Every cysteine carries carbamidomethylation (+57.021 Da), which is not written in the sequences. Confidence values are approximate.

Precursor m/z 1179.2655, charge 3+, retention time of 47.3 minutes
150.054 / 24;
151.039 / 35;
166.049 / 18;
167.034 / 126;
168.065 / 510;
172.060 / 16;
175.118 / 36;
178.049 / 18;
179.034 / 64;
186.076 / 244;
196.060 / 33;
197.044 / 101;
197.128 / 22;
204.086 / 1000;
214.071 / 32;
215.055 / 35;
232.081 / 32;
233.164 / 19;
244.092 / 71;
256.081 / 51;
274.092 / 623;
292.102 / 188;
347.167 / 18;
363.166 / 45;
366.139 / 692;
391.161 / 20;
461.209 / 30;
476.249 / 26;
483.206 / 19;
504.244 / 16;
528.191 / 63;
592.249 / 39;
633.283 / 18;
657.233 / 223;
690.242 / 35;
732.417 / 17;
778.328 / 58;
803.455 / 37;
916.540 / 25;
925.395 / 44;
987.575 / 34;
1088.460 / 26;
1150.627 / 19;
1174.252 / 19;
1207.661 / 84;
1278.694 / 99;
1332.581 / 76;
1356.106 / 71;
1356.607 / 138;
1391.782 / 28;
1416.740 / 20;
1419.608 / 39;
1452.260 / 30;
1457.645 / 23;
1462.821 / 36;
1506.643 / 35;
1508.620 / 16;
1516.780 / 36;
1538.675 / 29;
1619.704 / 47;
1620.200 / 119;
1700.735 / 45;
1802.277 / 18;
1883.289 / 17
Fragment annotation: 732.417 y6; 803.455 y7; 916.540 y8; 987.575 y9; 1207.661 y11; 1278.694 y12; 1391.782 y13; 1462.821 y14; 1416.740 y25(2+); 1452.260 y26(2+); 1516.780 y27(2+); 244.092 b3; 391.161 b4; 504.244 b5; 633.283 b6; 363.166 a4; 476.249 a5
Best candidate: AGDFLEANYMNLQRSYTVAIAGYALAQMGRLK [fairly high, 90%]
Modifications: none
Calculated monoisotopic mass: 3534.7752 Da
Cleavages seen: 13 of 31
Neutral mass: 3534.775 Da
Order not shown by the fragments: A1-D3, N8-V18, G22-Y23, Q27-K32

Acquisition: Conditions of this sample: material: plasma. Digested with trypsin. Fragmented using HCD.